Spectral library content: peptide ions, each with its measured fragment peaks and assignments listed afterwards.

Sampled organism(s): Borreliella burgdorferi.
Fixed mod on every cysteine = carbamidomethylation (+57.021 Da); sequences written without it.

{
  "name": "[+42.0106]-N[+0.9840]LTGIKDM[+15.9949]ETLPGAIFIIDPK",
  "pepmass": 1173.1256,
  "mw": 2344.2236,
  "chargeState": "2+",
  "peaks": [[110.0715, 2], [120.0808, 6, "immonium F"], [129.1023, 22, "y1-H2O"], [130.0866, 2, "y1-NH3"], [136.0760, 3], [147.1129, 10, "y1"], [147.7379, 2], [147.7536, 3], [147.7632, 5], [147.7814, 10], [147.7900, 5], [147.7988, 3], [147.8072, 2], [155.0818, 4, "internal-PG"], [158.0562, 5], [203.1399, 2], [213.0864, 2, "internal-DP"], [226.1189, 11, "internal-PGA"], [226.1552, 12, "y2-H2O"], [227.1397, 2, "y2-NH3"], [233.1649, 2, "internal-IF-CO"], [243.1453, 2], [244.1659, 100, "y2"], [249.3671, 2], [261.1599, 6, "internal-IF"], [271.1406, 9], [298.1428, 2], [311.2081, 8], [327.1660, 2], [339.2031, 10, "internal-LPGA"], [342.2032, 2, "internal-IID"], [357.2493, 3], [359.1935, 9, "y3"], [369.1772, 3], [372.1883, 4], [374.2451, 2, "internal-IFI"], [386.2030, 2], [394.1738, 5], [411.1998, 22], [429.2105, 9], [454.2690, 2, "y4-H2O"], [458.2770, 3], [472.2780, 10, "y4"], [486.2715, 7, "internal-PGAIF"], [514.2986, 3], [542.2482, 2], [542.2928, 4, "b5"], [550.8893, 2], [555.2466, 2], [585.3635, 6, "y5"], [599.3564, 9, "internal-PGAIFI"], [629.3112, 3, "b11-H2O++"], [670.3432, 5], [712.4420, 4], [716.3370, 4], [732.4319, 8, "y6"], [734.3427, 11], [768.3936, 2, "b7-NH3"], [785.4176, 5, "b7"], [827.4708, 15], [845.5142, 2, "y7"], [866.9438, 2], [867.1932, 2], [902.4833, 6, "y16++"], [904.4493, 5], [911.4805, 3], [988.0366, 3], [1005.4977, 4], [1019.5077, 2], [1070.6278, 29, "y10"], [1118.5728, 4], [1119.5348, 2], [1120.1371, 3], [1120.6284, 7], [1141.1315, 6, "precursor-CH4SO++"], [1144.5336, 3, "b10-H2O"], [1151.6188, 3], [1156.6013, 2], [1162.5482, 5, "b10"], [1168.6237, 4], [1183.7169, 4, "y11"], [1232.6154, 5], [1257.6191, 5, "b11-H2O"], [1271.3312, 3], [1275.6309, 11, "b11"], [1276.9979, 4], [1277.3358, 4], [1284.7589, 7, "y12"], [1324.7024, 3], [1414.8168, 3], [1432.7018, 3], [1496.8231, 5, "y14-CH4SO"], [1501.7360, 3], [1560.8074, 5], [1561.8109, 6], [1611.8645, 7, "y15-CH4SO"], [1613.8419, 6, "b15"], [1675.8735, 4, "y15"], [1740.9596, 3], [1891.8579, 2]]
}
Reliability: very strong, 99%

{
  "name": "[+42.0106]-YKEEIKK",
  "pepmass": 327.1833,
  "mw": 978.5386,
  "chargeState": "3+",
  "peaks": [[84.0444, 13, "immonium E-H2O"], [84.0808, 46, "immonium K-NH3"], [86.0964, 63, "immonium L/I"], [86.0995, 2], [86.1010, 2], [87.0553, 3], [88.0393, 2], [98.0601, 2], [98.0964, 6], [98.9842, 11], [99.0552, 1], [101.1072, 2, "immonium K"], [102.0549, 20, "immonium E"], [110.0713, 7], [115.0502, 2], [120.0807, 6], [129.0661, 1], [129.1022, 100, "y1-H2O"], [130.0499, 2], [130.0862, 13, "y1-NH3"], [131.0815, 1], [136.0757, 2, "immonium Y"], [139.0866, 2], [143.1179, 45], [146.0601, 2], [147.1128, 13, "y1"], [147.7626, 1], [147.7812, 3], [147.7900, 1], [153.1022, 1], [155.1179, 5], [157.0607, 8], [159.0763, 2, "b2-NH3++"], [171.1129, 5], [173.0921, 1], [174.9922, 3], [175.0714, 5], [181.0973, 1], [187.0710, 2], [194.6498, 2, "y3++"], [197.1288, 1], [198.1237, 3], [199.0713, 1], [199.1077, 2], [200.1394, 3], [201.0870, 3], [203.0663, 7], [209.1286, 2], [215.1394, 1], [216.1345, 5, "y5+++"], [221.1037, 2], [226.1188, 2], [233.0365, 1], [240.1343, 2], [241.0820, 1], [242.1864, 6], [244.1293, 1], [249.0983, 2], [250.1656, 2, "y4-H2O++"], [257.1976, 3, "y2-H2O"], [258.1449, 3], [258.1814, 2, "y2-NH3"], [259.0927, 3], [260.1974, 1], [274.1037, 3], [275.2081, 9, "y2"], [281.1134, 1], [285.1562, 1], [313.1519, 1], [314.6877, 2, "y5-H2O++"], [316.1142, 1], [330.1302, 3], [332.1359, 4], [344.9769, 7], [344.9962, 1], [350.1463, 2], [359.2109, 1], [360.1313, 4], [371.2291, 1, "internal-EIK"], [376.2093, 2], [378.1420, 3], [388.2927, 4, "y3"], [400.1815, 1], [402.1998, 2], [418.1942, 6], [422.2408, 2], [430.1941, 2], [445.1578, 1], [471.2210, 2], [479.2054, 1], [489.2316, 3], [499.3249, 3, "y4-H2O"], [517.3362, 5, "y4"], [550.3365, 1], [628.3679, 3, "y5-H2O"], [646.3792, 4, "y5"], [699.4048, 1], [717.4167, 6], [832.4428, 2], [919.4760, 2]]
}
Reliability: strong, 90%

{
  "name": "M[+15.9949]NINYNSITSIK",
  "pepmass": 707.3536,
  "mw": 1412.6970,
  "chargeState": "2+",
  "peaks": [[101.0712, 4], [102.0550, 4], [120.0810, 3], [129.0661, 4], [129.1024, 42, "y1-H2O"], [130.0864, 11, "y1-NH3"], [136.0758, 6, "immonium Y"], [147.0766, 4], [147.1130, 25, "y1"], [173.1287, 6], [174.0553, 6], [175.1191, 7], [181.0609, 4], [185.1651, 13], [198.0874, 8, "b2-CH4SO"], [199.1445, 5], [200.1390, 3], [201.1236, 5], [202.0502, 4], [209.0923, 4], [217.0643, 15], [226.1186, 4], [228.1341, 5], [228.1708, 6], [240.0984, 13], [242.1864, 4, "y2-H2O"], [245.0594, 5, "b2-NH3"], [248.1610, 6], [258.1088, 19], [260.1971, 15, "y2"], [261.1271, 4], [262.0859, 33, "b2"], [278.1139, 3], [282.1817, 4], [294.1451, 4], [311.1719, 10, "b3-CH4SO"], [339.1665, 4], [346.1802, 18], [347.2297, 9, "y3"], [357.1773, 7], [359.2676, 3], [361.2455, 5], [375.1703, 16, "b3"], [402.2830, 4], [417.1767, 3], [445.2853, 7], [448.2776, 14, "y4"], [459.2634, 4], [460.3143, 6], [461.1792, 4], [485.2734, 5], [497.3146, 4], [501.3528, 6], [508.2814, 5], [509.2841, 8], [519.2867, 4], [529.3351, 5], [543.3058, 4], [561.3136, 4], [561.3597, 4, "y5"], [596.3046, 4], [608.3530, 4], [614.3146, 4], [614.4345, 7], [616.3980, 3], [625.4123, 4], [642.4194, 13], [643.4225, 96], [645.3690, 14], [648.3932, 7, "y6"], [658.3906, 4], [689.4095, 6], [690.3577, 100], [698.4158, 4], [698.9143, 4], [729.4613, 4], [758.4514, 6], [762.4356, 11, "y7"], [786.4841, 18], [798.4731, 3], [800.5236, 10], [872.4968, 6], [899.5692, 6], [911.5612, 4], [925.5002, 15, "y8"], [929.5667, 17], [986.5341, 9], [1014.5964, 6], [1037.5585, 4], [1039.5420, 31, "y9"], [1050.5153, 6], [1057.6610, 15], [1087.5823, 6], [1115.6434, 3], [1152.6244, 10, "y10"], [1156.7283, 7], [1185.5842, 6], [1202.6133, 24], [1221.4800, 4], [1277.6418, 5]]
}
Reliability: very strong, 99%